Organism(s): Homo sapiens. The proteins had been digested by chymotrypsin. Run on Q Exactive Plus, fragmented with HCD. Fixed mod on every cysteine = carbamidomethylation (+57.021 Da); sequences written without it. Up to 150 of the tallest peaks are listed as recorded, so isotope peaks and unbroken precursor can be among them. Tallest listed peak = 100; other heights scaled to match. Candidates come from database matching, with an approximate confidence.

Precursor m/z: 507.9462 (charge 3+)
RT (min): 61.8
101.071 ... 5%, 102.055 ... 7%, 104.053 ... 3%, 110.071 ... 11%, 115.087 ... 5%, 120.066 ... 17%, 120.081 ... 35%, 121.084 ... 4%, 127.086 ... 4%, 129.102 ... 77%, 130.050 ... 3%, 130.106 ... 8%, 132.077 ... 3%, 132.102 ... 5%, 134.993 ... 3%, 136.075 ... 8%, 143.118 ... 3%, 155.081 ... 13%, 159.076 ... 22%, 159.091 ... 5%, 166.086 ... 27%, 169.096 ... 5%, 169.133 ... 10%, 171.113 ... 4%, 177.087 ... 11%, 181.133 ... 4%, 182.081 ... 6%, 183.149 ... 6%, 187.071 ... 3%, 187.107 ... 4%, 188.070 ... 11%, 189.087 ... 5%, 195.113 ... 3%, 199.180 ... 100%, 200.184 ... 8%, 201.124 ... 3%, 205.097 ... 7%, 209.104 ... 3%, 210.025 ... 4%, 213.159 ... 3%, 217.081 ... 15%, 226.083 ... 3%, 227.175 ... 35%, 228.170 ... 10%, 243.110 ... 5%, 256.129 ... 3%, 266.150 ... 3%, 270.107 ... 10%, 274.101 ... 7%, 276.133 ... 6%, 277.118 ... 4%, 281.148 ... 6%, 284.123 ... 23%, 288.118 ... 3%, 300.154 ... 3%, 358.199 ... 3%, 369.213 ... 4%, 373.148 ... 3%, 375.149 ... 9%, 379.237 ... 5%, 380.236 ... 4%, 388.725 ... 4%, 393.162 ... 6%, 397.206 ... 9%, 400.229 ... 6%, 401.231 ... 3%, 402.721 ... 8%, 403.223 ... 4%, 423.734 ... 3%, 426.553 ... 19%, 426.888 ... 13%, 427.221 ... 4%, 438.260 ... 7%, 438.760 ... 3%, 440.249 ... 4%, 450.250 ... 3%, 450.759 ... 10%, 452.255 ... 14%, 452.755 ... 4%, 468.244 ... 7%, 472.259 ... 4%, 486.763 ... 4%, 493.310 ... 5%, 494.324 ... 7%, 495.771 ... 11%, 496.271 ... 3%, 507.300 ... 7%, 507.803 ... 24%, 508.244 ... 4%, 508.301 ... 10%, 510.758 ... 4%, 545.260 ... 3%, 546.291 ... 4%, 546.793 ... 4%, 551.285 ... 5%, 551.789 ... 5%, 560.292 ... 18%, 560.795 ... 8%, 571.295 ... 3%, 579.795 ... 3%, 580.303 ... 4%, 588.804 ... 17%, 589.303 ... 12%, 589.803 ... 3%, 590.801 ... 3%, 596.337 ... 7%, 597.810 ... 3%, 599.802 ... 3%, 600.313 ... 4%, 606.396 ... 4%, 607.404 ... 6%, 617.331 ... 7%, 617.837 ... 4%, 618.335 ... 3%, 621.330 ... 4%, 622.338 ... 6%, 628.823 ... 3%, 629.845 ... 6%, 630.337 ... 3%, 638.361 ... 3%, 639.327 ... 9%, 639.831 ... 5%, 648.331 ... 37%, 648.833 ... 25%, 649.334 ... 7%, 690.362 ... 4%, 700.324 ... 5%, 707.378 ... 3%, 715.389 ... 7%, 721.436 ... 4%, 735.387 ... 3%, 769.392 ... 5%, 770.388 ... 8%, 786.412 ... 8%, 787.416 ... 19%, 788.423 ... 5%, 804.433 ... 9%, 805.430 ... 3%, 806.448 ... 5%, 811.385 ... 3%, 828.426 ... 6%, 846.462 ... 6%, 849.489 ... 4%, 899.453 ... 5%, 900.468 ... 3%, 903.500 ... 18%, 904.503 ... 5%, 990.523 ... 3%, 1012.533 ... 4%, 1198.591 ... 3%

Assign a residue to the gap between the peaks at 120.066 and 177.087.
The two peaks differ by 57.021; this matches glycine (G), residue mass 57.021.

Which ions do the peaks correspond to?
199.18 (a(2)), 648.33 (y(13)^2), 227.18 (b(2)), 648.83 (y(13)^2 13C), 284.12 (int PGE), 159.08 (y(2)-H2O), 120.07 (y(1)), 110.07 (imm. H), 177.09 (y(2)), 639.33 (y(13)-H2O^2), 397.21 (int LPGE), 375.15 (y(4)-H2O), 200.18 (a(2) 13C), 596.34 (int PGELAK), 274.10 (int SEG), 649.33 (y(13)^2 13C2), 102.06 (y(1)-H2O), 468.24 (int PGELA), 828.43 (y(8)), 393.16 (y(4)), 899.45 (y(9)), 639.83 (y(13)-H2O^2 13C), 700.32 (y(7)), 1012.53 (y(10)), 1198.59 (y(12)), 571.30 (y(11)^2), 545.26 (y(6)-H2O), 300.15 (int GEL), 288.12 (y(3)-H2O), 811.39 (y(8)-NH3), 599.80 (y(12)^2)

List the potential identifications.
LLPGELAKHAVSEGT
Probability correct: 99%

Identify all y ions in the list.
y1, y2, y4, y7, y8, y9, y10, y11, y12 and y13.

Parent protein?
Histone H2B type 3-B (H2BC26, Q8N257), residues 102 to 116 (not unique: other genes encoding it, 15).